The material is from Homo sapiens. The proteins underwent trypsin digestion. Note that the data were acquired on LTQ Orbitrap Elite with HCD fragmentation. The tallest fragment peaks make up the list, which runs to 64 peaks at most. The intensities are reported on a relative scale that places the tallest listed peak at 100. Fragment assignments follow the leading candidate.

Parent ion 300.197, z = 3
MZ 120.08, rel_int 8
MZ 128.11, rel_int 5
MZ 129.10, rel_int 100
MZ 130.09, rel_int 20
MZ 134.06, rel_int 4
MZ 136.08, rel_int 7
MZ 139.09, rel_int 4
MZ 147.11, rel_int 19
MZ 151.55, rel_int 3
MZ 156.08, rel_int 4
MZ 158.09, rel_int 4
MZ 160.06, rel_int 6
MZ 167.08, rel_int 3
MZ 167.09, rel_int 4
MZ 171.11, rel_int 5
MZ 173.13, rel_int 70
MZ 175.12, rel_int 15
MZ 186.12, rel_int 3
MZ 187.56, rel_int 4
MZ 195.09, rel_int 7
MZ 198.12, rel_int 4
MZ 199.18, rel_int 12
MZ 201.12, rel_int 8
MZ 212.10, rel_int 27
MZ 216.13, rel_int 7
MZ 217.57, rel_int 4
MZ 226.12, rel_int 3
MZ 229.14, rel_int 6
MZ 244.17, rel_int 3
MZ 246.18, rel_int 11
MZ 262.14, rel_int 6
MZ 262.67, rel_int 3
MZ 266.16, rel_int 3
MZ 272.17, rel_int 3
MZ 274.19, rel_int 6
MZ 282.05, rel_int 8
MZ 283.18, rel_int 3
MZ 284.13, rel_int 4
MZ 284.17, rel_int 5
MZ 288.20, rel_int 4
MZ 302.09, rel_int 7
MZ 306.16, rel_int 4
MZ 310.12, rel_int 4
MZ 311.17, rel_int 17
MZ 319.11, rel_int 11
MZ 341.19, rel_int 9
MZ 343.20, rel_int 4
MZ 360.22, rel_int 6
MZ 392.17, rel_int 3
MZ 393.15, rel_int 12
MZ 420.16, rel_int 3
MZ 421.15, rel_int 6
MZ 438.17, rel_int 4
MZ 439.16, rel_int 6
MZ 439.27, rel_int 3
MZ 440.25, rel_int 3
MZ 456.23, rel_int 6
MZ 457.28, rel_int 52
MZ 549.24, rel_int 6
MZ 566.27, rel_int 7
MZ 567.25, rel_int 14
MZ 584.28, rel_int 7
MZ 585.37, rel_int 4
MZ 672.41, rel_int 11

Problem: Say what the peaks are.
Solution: {"y1-H2O": 129.10, "y4": 457.28, "y1-NH3": 130.09, "y1": 147.11, "internal PNV": 311.17, "a2": 199.18, "y2": 246.18, "y6": 672.41, "y3": 360.22, "y5": 585.37, "y3-NH3": 343.20, "y4-H2O": 439.27, "y4-NH3": 440.25}

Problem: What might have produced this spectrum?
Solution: LLSKPNVK
P(correct): 0.99

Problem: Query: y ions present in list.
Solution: y1, y2, y3, y4, y5 and y6.

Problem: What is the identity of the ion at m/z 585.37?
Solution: At m/z 585.37 the ion is y5, which denotes the last 5 residues (KPNVK), charge 1+.